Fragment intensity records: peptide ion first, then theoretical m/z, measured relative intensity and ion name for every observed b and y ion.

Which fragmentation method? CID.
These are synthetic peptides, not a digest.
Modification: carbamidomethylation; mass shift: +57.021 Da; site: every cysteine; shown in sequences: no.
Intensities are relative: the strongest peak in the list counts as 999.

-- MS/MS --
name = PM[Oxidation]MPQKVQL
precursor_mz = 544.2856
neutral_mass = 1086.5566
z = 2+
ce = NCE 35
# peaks
244.166=30 y4++
245.095=460 b2
260.160=250 y2
356.721=190 y6++
359.229=100 y3
365.175=20 b6++
376.136=410 b3
414.709=100 b7++
422.241=60 y7++
473.189=50 b4
478.738=999 b8++
487.324=629 y4
495.759=50 y8++
601.247=549 b5
615.382=20 y5
712.435=749 y6
729.342=210 b6
828.411=649 b7
843.476=500 y7
956.469=220 b8
990.511=30 y8

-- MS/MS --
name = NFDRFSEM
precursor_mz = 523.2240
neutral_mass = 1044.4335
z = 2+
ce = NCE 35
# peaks
150.058=100 y1
262.119=330 b2
279.101=110 y2
340.661=10 b5++
366.133=100 y3
377.146=40 b3
384.177=50 b6++
448.698=559 b7++
466.203=150 y7++
513.201=100 y4
533.247=140 b4
669.302=110 y5
680.315=210 b5
767.347=420 b6
784.329=999 y6
896.390=959 b7
931.398=30 y7

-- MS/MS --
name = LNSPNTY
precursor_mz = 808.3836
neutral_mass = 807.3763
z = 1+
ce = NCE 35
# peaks
283.129=20 y2
397.172=20 y3
412.219=10 b4
494.225=999 y4
526.262=70 b5
581.257=859 y5
627.310=380 b6
695.299=20 y6

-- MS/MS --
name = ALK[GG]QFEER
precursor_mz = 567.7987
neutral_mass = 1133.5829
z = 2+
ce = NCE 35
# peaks
175.119=30 y1
185.128=10 b2
304.162=180 y2
354.669=20 y5++
427.266=400 b3
433.204=130 y3
475.738=999 y6++
532.280=130 y7++
555.325=70 b4
580.273=210 y4
702.393=50 b5
708.331=470 y5
831.436=90 b6
950.469=150 y6
960.479=40 b7

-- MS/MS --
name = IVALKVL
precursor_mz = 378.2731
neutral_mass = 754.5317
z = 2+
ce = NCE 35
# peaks
213.160=430 b2
284.197=30 b3
312.726=20 b6++
359.265=20 y3
397.281=10 b4
472.349=50 y4
543.386=999 y5
624.444=30 b6
642.455=40 y6

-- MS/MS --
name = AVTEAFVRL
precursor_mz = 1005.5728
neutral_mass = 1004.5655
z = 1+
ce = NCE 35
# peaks
401.203=62 b4
472.240=94 b5
534.340=31 y4
605.377=999 y5
619.309=187 b6
718.377=94 b7
734.420=62 y6
835.467=31 y7
874.478=624 b8

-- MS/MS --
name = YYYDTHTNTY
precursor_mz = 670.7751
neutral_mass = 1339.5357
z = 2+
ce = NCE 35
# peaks
283.129=120 y2
327.134=430 b2
490.197=120 b3
498.219=50 y4
507.712=50 y8++
529.714=20 b8++
580.238=380 b9++
589.243=30 y9++
605.224=80 b4
635.278=70 y5
706.272=30 b5
736.326=120 y6
843.331=60 b6
851.353=270 y7
944.378=40 b7
1014.416=999 y8
1058.421=180 b8
1159.469=160 b9
1177.480=50 y9

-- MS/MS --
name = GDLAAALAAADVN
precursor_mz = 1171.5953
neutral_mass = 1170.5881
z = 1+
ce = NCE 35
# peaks
499.251=10 b6
560.267=20 y6
612.335=40 b7
683.372=130 b8
754.409=250 b9
815.426=10 y9
825.446=300 b10
940.473=270 b11
1039.542=999 b12

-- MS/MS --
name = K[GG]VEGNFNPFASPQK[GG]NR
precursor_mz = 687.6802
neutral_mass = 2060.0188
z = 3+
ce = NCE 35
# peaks
289.162=60 y2
321.664=30 b5++
330.183=10 y4++
342.214=150 b2
378.709=360 y5++
395.198=10 b6++
422.225=280 y6++
452.220=90 b7++
457.744=70 y7++
471.256=130 b3
500.746=130 b8++
528.278=50 b4
531.300=130 y3
574.280=130 b9++
579.804=999 y9++
609.799=230 b10++
636.826=110 y10++
642.321=150 b5
653.315=230 b11++
659.358=190 y4
710.360=40 y11++
756.411=889 y5
765.870=20 b13++
767.381=20 y12++
789.389=140 b6
795.892=270 y13++
843.443=869 y6
860.414=400 y14++
886.939=100 b14++
903.432=579 b7
909.948=40 y15++
914.480=579 y7
943.961=40 b15++
1000.485=10 b8
1061.549=70 y8
1147.553=50 b9
1158.601=160 y9
1218.590=100 b10
1305.622=90 b11